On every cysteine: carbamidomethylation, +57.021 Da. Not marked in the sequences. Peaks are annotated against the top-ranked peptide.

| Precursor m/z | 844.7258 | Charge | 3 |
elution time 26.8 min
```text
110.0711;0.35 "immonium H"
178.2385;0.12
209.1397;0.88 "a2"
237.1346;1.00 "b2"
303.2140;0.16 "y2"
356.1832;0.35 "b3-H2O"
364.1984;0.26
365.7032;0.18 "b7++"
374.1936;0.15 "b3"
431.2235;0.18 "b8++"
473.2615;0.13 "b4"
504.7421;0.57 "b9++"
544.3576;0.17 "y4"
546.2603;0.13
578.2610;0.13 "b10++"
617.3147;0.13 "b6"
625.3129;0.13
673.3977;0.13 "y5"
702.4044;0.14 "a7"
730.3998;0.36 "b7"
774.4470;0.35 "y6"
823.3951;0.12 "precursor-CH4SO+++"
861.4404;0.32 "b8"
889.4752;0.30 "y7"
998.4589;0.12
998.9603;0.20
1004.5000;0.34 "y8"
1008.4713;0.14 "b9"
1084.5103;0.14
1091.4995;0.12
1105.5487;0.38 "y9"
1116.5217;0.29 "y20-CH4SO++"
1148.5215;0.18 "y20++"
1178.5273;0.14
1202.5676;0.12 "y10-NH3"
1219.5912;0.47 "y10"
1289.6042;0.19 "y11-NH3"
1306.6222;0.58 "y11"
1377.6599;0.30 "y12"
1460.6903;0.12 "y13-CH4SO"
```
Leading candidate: HVHVSGLMM(ox)M(ox)ASNTDDTEQIRK [near certain, 98%]
Chemical formula: C102H170N32O37S3; Calculated monoisotopic mass: 2531.1567 Da; Error: -0.4 ppm; Matched intensity: 87%; Backbone bonds with an ion: 17 of 21; Measured neutral mass: 2531.156 Da

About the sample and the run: Sample: Prevotella intermedia ATCC 25611 = DSM 20706. Digestion of the proteins employed trypsin. Spectra were recorded on Orbitrap Fusion Lumos using HCD fragmentation.